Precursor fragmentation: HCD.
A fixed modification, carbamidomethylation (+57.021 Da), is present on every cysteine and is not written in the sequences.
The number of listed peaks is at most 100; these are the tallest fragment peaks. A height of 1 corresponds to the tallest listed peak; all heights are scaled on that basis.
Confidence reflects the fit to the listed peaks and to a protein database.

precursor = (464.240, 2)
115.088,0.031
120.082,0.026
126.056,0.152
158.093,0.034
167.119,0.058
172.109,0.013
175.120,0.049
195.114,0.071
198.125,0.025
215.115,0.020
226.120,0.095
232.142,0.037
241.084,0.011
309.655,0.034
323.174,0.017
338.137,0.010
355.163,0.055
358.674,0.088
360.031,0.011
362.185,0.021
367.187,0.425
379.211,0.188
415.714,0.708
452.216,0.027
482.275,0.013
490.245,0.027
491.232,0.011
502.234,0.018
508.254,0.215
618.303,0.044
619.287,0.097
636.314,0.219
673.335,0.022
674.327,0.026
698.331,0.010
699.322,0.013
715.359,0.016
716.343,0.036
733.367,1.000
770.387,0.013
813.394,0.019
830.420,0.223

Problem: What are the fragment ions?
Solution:
- y6, 733.367
- y7++, 415.714
- y6++, 367.187
- y7, 830.420
- y5, 636.314
- y4, 508.254
- y3, 379.211
- y5-NH3, 619.287
- PQ internal, 226.120
- y6-NH3++, 358.674
- b2, 195.114
- a2, 167.119
- PQE internal, 355.163
- y1, 175.120
- y5-H2O, 618.303
- y2, 232.142
- y6-NH3, 716.343
- y1-NH3, 158.093
- y5-H2O++, 309.655
- y4-H2O, 490.245
- PPQE internal, 452.216
- F immonium, 120.082
- PQ-CO internal, 198.125
- y3-NH3, 362.185
- y2-NH3, 215.115
- y7-NH3, 813.394
- PQEF internal, 502.234
- PPQ internal, 323.174
- y6-H2O, 715.359
- y4-NH3, 491.232

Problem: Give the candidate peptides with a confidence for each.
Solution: PPPQEFGR [near certain]

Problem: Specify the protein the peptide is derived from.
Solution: TBC1 domain family member 25 (TBC1D25, Q3MII6), residues 606 to 613.